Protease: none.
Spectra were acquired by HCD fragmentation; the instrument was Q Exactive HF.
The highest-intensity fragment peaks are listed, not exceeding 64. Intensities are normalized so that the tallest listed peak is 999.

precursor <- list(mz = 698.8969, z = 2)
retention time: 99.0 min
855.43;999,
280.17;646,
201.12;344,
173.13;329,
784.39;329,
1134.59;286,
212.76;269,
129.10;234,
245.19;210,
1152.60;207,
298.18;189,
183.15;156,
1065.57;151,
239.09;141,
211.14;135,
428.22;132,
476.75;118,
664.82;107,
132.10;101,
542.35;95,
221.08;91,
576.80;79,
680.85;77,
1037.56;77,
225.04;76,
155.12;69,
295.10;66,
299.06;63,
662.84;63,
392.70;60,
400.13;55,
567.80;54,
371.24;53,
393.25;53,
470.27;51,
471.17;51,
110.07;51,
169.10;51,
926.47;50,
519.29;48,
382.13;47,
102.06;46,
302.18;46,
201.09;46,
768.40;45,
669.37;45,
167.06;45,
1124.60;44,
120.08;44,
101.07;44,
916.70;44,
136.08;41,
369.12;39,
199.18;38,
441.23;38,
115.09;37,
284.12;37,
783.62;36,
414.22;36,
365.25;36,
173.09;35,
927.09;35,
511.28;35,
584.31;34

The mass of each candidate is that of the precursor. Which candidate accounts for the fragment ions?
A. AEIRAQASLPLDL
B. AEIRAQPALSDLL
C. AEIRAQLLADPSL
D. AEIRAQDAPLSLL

D fits best.

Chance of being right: 99%
Fragment assignments:
ion	m/z
imm. Q	101.07
imm. E	102.06
y1	132.10
internal AP	169.10
a2	173.09
internal LS-CO	173.13
internal PL-CO	183.15
b2	201.09
internal LS	201.12
internal PL	211.14
y2	245.19
internal PLS-H2O	280.17
internal DAP	284.12
internal PLS	298.18
b7++	392.70
b8++	428.22
b4	470.27
b9++	476.75
y5	542.35
b11-H2O++	567.80
b11++	576.80
b6	669.37
b7	784.39
b8	855.43
b10	1065.57
a11	1124.60
b11-H2O	1134.59
b11	1152.60